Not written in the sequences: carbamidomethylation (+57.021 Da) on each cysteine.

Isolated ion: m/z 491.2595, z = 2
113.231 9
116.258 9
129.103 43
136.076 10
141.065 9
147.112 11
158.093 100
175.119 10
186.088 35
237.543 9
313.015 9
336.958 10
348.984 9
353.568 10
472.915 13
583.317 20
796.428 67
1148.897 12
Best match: NAGGVGELEK[+8.0142] (about even, 50%)
Neutral mass: 980.504 Da
Annotated peaks: 158.093: a2, 796.428: y8, 186.088: b2, 583.317: y5

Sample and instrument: Protease for the digest: trypsin. MS/MS acquired on Q Exactive Plus. Peaks come from MaxQuant's processed lists, in which most multiply charged fragments are given as 1+.